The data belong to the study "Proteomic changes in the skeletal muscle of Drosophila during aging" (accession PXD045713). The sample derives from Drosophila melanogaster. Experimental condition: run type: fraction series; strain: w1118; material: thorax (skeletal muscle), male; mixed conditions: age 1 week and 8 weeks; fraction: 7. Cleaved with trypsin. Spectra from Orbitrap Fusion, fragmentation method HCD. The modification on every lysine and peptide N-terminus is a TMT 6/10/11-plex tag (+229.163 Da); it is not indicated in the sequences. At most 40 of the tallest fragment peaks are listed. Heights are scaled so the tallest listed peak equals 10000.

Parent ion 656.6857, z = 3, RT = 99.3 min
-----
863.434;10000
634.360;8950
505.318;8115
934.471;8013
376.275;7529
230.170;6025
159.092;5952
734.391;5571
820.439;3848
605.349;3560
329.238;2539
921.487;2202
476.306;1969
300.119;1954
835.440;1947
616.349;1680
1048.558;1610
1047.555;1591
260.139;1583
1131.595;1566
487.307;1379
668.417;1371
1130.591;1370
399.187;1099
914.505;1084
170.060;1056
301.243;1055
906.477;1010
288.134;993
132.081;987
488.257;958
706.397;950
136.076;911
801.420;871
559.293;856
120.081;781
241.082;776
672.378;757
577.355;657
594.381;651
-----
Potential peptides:
* VFEEEALTWEEK - high
Mods: only the fixed ones; Elemental formula: C85[13C]8H140N16[15N]2O28; Theoretical neutral mass: 1967.0294 Da; Error: +3.0 ppm; Share of listed intensity explained: 87%; Cleavages seen: 11 of 11; Protein: Dynein heavy chain, cytoplasmic (Dhc64C, P37276); Taxon: Drosophila melanogaster; Residues the ladder does not order: none
Ions assigned:
m/z 120.081: Imm-F
m/z 159.092: Imm-W
m/z 230.170: cleaved tag
m/z 260.139: internal TW-CO
m/z 288.134: internal TW
m/z 301.243: a1
m/z 329.238: b1
m/z 376.275: y1
m/z 476.306: b2
m/z 487.307: y2-H2O
m/z 505.318: y2
m/z 577.355: a3
m/z 605.349: b3
m/z 616.349: y3-H2O
m/z 634.360: y3
m/z 706.397: a4
m/z 734.391: b4
m/z 820.439: y4
m/z 835.440: a5
m/z 863.434: b5
m/z 906.477: a6
m/z 921.487: y5
m/z 934.471: b6
m/z 1047.555: b7
m/z 1048.558: b7 M+1
m/z 1130.591: b8-H2O
m/z 1131.595: b8-H2O M+1